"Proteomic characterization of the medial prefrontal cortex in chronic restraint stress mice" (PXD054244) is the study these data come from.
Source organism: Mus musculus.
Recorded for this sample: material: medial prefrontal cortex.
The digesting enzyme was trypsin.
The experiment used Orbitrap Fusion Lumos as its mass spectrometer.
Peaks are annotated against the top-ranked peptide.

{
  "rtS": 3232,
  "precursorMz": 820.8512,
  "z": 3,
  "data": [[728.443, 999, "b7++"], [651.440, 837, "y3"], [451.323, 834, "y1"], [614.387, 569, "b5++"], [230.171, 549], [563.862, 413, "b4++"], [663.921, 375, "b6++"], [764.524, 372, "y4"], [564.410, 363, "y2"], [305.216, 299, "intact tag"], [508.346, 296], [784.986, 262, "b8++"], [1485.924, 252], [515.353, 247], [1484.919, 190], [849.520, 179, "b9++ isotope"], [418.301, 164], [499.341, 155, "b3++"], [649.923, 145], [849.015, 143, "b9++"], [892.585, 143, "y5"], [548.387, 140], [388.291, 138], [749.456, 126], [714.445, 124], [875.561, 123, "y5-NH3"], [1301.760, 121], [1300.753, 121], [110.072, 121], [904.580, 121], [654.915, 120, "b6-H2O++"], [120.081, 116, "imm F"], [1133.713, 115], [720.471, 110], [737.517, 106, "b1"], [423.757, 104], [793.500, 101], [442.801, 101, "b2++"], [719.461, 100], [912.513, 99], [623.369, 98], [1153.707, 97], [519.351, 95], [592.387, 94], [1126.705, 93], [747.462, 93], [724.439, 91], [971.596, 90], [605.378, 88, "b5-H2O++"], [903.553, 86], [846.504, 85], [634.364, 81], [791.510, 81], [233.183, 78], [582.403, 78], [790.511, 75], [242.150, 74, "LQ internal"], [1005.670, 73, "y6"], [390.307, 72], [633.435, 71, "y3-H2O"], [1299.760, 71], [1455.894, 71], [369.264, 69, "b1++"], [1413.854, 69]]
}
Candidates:
#1 [+304.2071]-K[+304.2071]FLETVELQISLK[+304.2071] | confident, 99%
Mods: a TMTpro tag on the N-terminus, a TMTpro tag on K1 and a TMTpro tag on K13
Mass error: +5.4 ppm
Intensity explained: 58%
Backbone bonds with an ion: 12 of 12
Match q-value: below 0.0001
Protein's organism: Mus musculus
Stretches of unproven order: none